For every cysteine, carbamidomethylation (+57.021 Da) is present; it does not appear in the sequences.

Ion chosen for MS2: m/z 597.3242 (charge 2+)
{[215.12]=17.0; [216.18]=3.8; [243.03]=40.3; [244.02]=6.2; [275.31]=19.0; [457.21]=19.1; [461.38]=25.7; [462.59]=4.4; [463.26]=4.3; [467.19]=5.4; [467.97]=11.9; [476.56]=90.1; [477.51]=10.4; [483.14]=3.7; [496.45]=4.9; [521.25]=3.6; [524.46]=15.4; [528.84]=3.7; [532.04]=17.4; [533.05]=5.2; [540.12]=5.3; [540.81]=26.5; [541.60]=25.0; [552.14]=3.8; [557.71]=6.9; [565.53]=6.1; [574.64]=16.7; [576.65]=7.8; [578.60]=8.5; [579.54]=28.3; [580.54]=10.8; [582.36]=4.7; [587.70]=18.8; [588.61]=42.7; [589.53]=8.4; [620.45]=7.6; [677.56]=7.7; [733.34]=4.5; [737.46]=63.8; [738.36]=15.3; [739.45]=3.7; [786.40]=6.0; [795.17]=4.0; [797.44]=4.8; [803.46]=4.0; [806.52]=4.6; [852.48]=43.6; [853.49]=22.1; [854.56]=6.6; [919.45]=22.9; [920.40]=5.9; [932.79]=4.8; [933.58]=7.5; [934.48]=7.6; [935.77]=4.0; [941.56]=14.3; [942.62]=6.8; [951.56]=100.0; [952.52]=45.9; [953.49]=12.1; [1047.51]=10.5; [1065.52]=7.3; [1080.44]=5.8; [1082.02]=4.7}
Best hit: IEVDYLGEKK - firm
Modified residues: none
Calculated mass: 1192.6340 Da
Intensity explained: 69%
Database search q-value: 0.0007
From protein: non-chaperonin molecular chaperone ATPase (LEL_01216, A0A168KGV0)
Protein positions: 106-115
Precursor neutral mass: 1192.634 Da
Peaks accounted for:
y2+	275.31
y4+	461.38
y5+	574.64
y6+	737.46
y7+	852.48
y8+	951.56
y8++	476.56
y9++	540.81
b2+	243.03
b4+	457.21
b5+	620.45
b6+	733.34
b8+	919.45
b9+	1047.51
b9++	524.46
y8-H2O+	933.58
y8-NH3+	934.48
y9-H2O++	532.04
a2+	215.12
parent-H2O++	588.61
y6+ iso1	738.36
y7+ iso1	853.49
b8+ iso1	920.40
y8+ iso1	952.52

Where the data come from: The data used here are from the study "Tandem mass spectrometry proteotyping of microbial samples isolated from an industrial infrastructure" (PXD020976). Digestion of the proteins employed trypsin. The experiment used LTQ Orbitrap as its mass spectrometer. Fragments were measured at unit resolution, so match them within 0.5 m/z.